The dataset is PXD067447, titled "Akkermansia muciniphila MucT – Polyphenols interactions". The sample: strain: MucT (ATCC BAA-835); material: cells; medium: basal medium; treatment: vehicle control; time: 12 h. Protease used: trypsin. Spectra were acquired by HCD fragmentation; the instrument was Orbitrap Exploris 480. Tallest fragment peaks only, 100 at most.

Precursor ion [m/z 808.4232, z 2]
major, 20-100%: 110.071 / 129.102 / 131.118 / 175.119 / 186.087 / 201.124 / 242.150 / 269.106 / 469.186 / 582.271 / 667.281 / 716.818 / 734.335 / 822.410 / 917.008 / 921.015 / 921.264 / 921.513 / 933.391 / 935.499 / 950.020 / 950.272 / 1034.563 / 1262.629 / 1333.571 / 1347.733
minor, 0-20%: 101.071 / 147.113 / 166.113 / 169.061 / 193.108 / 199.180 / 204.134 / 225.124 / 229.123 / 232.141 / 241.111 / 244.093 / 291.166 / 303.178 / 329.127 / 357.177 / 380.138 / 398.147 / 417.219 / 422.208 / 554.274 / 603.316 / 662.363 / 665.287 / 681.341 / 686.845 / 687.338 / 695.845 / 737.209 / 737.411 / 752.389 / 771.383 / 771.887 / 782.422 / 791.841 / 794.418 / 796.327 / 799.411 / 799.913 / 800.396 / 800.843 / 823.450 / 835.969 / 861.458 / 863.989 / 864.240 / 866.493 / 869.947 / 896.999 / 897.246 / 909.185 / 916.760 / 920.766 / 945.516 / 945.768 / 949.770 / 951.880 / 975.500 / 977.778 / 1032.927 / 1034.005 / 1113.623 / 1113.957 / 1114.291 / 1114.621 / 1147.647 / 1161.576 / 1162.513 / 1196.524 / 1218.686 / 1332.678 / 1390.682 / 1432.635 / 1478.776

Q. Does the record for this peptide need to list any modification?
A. No modifications to list.

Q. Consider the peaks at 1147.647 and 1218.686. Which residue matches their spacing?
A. Delta = 71.039; match: alanine (A) (residue mass 71.037).

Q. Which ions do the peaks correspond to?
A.
b_2: 269.106
y_9: 1034.563
y_12: 1347.733
H immonium: 110.071
y_8: 935.499
y_1: 175.119
y_7: 822.410
b_5: 582.271
b_4: 469.186
y_11: 1218.686
y_10: 1147.647
b_6: 681.341
precursor-NH3²⁺: 799.913
b_3-H2O: 380.138
y_13: 1478.776
b_3: 398.147
precursor-H2O²⁺: 799.411
a_2: 241.111
b_7: 794.418
a_5: 554.274

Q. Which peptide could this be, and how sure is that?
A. HMEAIVLSMTAKER
ID confidence: 0.99
Other contenders: none in contention

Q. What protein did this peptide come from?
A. Signal recognition particle protein (ffh, B2UPS9), residues 373 to 386.